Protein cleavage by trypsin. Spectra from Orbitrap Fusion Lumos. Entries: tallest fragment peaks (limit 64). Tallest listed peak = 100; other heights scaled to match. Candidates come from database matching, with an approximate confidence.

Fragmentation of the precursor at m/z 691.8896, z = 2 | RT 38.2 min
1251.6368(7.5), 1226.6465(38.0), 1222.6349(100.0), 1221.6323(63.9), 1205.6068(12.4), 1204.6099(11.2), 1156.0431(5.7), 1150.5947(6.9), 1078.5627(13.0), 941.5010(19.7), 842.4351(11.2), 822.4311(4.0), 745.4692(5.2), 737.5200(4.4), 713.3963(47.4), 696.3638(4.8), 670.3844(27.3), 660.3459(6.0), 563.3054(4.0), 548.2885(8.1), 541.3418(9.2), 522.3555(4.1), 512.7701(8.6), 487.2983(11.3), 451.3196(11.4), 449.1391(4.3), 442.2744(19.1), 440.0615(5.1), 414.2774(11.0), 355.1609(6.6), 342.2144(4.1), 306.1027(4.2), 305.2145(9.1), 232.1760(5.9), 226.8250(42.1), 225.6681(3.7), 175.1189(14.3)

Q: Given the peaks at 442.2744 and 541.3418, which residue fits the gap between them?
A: Gap 99.0674: valine (V), residue mass 99.0684.

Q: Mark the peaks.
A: y1 +R (175.12); y4 +QAL (487.30); y6 +PE (713.40); y7 +E (842.44); y8 +V (941.50); b1 +[TMTpro]-H (442.27); b2 +V (541.34); b3 +E (670.38); b6 2+ +PEQ (512.77); b7 2+ +A (548.29); y3-NH3 (342.21); y6-NH3 (696.36); b7-NH3 (1078.56); a1 (414.28); internal PEQ (355.16); intact tag (305.21)

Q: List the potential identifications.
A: [TMTpro]-HVEPEQALR [firm]

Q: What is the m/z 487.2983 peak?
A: m/z 487.2983 is y4: the last 4 residues (QALR), charge 1+.

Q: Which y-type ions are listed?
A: y1, y4, y6, y7 and y8.